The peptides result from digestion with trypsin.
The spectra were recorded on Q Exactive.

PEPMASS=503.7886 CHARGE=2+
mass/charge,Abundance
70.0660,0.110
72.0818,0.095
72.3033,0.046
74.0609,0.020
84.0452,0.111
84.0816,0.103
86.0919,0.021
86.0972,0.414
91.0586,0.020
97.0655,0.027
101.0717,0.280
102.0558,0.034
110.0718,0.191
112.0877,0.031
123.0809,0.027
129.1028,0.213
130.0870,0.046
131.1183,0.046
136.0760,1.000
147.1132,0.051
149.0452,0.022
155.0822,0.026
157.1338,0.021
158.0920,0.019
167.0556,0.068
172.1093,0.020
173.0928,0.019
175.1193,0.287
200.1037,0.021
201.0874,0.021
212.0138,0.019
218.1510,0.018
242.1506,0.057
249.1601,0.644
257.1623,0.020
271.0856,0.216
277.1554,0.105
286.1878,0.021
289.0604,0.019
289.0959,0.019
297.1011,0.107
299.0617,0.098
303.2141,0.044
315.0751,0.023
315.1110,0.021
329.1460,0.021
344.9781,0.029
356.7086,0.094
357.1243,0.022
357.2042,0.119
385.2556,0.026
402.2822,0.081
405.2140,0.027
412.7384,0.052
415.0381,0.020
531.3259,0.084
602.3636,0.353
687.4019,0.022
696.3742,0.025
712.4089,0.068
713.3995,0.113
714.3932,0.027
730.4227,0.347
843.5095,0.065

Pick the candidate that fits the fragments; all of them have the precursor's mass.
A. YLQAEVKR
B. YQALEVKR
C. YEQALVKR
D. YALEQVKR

Pick A, YLQAEVKR. Matches (b and y ions) = 9 for A, 5 for B, 4 for C and 4 for D.

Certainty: 0.99
Fragment matches:
- 72.0818: imm(V)
- 84.0452: imm(E-18)
- 84.0816: imm(K-17)
- 86.0972: imm(L/I)
- 101.0717: imm(Q)
- 102.0558: imm(E)
- 112.0877: imm(R-17)
- 136.0760: imm(Y)
- 158.0920: y1-17
- 172.1093: internal-QA-28
- 173.0928: internal-AE-28
- 175.1193: y1
- 200.1037: internal-QA
- 201.0874: internal-AE
- 242.1506: internal-LQ
- 249.1601: a2
- 257.1623: y4-18^2+
- 277.1554: b2
- 286.1878: y2-17
- 303.2141: y2
- 329.1460: internal-QAE
- 356.7086: y6-18^2+
- 357.2042: y6-17^2+
- 385.2556: y3-17
- 402.2822: y3
- 405.2140: b3
- 531.3259: y4
- 602.3636: y5
- 712.4089: y6-18
- 713.3995: y6-17
- 730.4227: y6
- 843.5095: y7